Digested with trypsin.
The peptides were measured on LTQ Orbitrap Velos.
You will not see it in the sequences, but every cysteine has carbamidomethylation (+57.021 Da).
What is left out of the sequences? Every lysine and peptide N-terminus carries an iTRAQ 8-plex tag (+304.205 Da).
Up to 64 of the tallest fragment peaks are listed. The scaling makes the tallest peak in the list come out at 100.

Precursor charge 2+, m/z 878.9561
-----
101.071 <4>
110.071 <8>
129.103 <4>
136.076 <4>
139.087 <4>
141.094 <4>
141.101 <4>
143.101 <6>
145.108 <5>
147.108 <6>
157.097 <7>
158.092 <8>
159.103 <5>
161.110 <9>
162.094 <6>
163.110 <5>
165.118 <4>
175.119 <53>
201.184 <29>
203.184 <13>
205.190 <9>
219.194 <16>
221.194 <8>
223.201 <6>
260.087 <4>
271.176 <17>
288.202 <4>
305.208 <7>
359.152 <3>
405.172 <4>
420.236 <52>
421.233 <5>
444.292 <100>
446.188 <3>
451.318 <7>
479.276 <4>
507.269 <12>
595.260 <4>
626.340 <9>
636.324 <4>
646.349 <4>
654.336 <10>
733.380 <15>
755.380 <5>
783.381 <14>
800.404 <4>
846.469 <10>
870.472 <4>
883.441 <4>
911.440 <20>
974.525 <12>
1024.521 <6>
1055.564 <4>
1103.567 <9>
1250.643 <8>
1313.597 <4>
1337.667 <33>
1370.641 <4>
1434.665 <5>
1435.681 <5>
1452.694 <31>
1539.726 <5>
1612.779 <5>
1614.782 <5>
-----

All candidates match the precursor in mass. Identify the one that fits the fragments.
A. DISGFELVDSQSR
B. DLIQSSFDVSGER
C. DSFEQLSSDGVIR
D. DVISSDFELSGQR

Best fit: C

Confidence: almost certain, 99%
Ion assignments: 175.12 = y1, 288.20 = y2, 444.29 = y4, 646.35 = y6, 733.38 = y7, 846.47 = y8, 974.53 = y9, 1103.57 = y10, 1250.64 = y11, 1337.67 = y12, 420.24 = b1, 507.27 = b2, 654.34 = b3, 783.38 = b4, 911.44 = b5, 1024.52 = b6, 1313.60 = b9, 1370.64 = b10, 158.09 = y1-NH3, 271.18 = y2-NH3, 636.32 = b3-H2O, 1452.69 = b11-NH3, 479.28 = a2, 626.34 = a3, 883.44 = a5, 129.10 = int(GV-CO), 157.10 = int(GV), 260.09 = int(SDG), 101.07 = imm. Q